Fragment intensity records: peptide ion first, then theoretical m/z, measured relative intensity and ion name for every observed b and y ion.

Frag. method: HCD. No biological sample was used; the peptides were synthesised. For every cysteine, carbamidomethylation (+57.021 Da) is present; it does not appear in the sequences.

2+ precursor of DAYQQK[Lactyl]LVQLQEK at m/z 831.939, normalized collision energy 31
147.113 92 y1
187.071 26 b2
276.155 41 y2
350.135 53 b3
404.214 28 y3
478.193 20 b4
517.298 100 y4
529.316 17 y8++
593.346 14 y9++
606.252 22 b5
645.357 61 y5
744.425 76 y6
774.425 8 y12++
806.368 19 b6
857.509 98 y7
919.452 10 b7
1057.625 46 y8
1146.579 4 b9
1185.684 82 y9
1313.742 20 y10

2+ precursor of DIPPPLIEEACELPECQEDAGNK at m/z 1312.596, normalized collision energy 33
229.118 13 b2
261.156 18 y2
318.177 17 y3
389.214 32 y4
504.241 20 y5
1147.468 100 y10
1150.015 29 y20++
1198.541 52 y21++

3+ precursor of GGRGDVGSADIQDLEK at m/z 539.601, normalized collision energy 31
115.050 6 b2
147.113 100 y1
222.104 4 b5++
271.151 8 b3
271.638 3 b6++
276.155 14 y2
316.666 4 y5++
343.664 1 b8++
373.208 7 y6++
389.239 11 y3
436.696 8 b10++
443.200 22 b5
493.239 8 b11++
504.266 37 y4
542.268 40 b6
599.290 28 b7
614.781 2 b13++
632.325 40 y5
645.315 2 y12++
686.322 21 b8
745.409 22 y6
757.359 7 b9
860.436 44 y7
872.386 24 b10
931.473 24 y8
985.470 3 b11
1018.505 5 y9
1075.527 3 y10

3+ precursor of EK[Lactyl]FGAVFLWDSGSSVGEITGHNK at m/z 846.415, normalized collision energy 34
147.113 30 y1
261.156 51 y2
330.166 57 b2
398.215 36 y3
455.236 39 y4
556.284 84 y5
605.293 15 b5
669.368 40 y6
704.361 21 b6
787.366 15 y15++
798.410 13 y7
851.430 17 b7
855.432 100 y8
954.500 18 y9
1041.532 32 y10
1128.564 18 y11
1185.586 37 y12
1272.618 59 y13
1387.645 65 y14
1573.724 49 y15
1686.808 15 y16

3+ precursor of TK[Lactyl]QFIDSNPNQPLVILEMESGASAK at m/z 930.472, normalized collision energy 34
147.113 35 y1
218.150 12 y2
302.171 100 b2
305.182 33 y3
376.219 13 y4
430.230 83 b3
433.241 31 y5
520.273 53 y6
577.298 53 b4
609.293 6 b10++
649.315 40 y7
673.323 11 b11++
690.382 30 b5
780.356 60 y8
805.409 20 b6
892.441 4 b7
909.398 70 y9
1006.484 34 b8
1022.482 92 y10
1135.566 99 y11
1135.572 99 b19++
1217.580 19 b10
1234.635 48 y12
1345.638 17 b11
1347.719 15 y13
1444.772 99 y14

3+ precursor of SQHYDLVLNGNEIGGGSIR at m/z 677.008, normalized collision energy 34
175.119 11 y1
216.098 3 b2
288.203 2 y2
316.127 1 b5++
353.157 10 b3
375.235 2 y3
422.203 1 b7++
432.257 4 y4
489.278 12 y5
516.220 5 b4
546.299 100 y6
564.278 2 b10++
631.247 15 b5
659.383 40 y7
685.820 3 b12++
744.331 29 b6
788.426 13 y8
843.400 36 b7
902.469 6 y9
956.484 10 b8
959.490 13 y10
1070.526 3 b9
1073.533 9 y11
1127.548 2 b10
1186.617 2 y12
1241.591 1 b11
1370.634 3 b12

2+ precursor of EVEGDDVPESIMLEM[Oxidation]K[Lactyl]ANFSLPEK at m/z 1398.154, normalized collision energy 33
147.113 14 y1
229.118 14 b2
373.208 100 y3
573.324 12 y5
645.236 29 b6
744.305 20 b7
834.436 18 y7
905.473 13 y8
1252.624 11 y10
1625.791 11 y13

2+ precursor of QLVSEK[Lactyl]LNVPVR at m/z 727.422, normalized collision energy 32
175.119 27 y1
242.150 60 b2
274.187 4 y2
341.218 44 b3
371.240 72 y3
449.279 2 y7++
470.309 19 y4
513.801 2 y8++
557.293 7 b5
584.352 42 y5
697.436 42 y6
757.409 1 b6
870.493 1 b7
897.552 31 y7
1026.594 22 y8
1083.604 1 b9
1113.626 100 y9
1212.695 73 y10
1279.726 1 b11
1325.779 2 y11

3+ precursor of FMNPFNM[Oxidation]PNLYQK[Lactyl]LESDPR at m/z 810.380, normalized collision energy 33
175.119 11 y1
272.172 100 y2
279.116 8 b2
393.159 5 b3
474.231 3 y4
603.273 8 y5
716.357 12 y6
751.323 1 b6
766.391 1 y12++
898.359 4 b7
916.473 11 y7
1044.532 6 y8
1207.595 7 y9
1320.679 1 y10
1385.602 1 b11
1531.775 2 y12

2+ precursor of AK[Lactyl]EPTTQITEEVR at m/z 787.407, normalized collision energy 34
175.119 40 y1
272.160 43 b2
274.187 9 y2
401.203 17 b3
403.230 4 y3
532.273 3 y4
587.309 6 y10++
633.320 14 y5
746.404 9 y6
874.463 9 y7
975.511 11 y8
1076.558 10 y9
1173.611 100 y10
1302.654 32 y11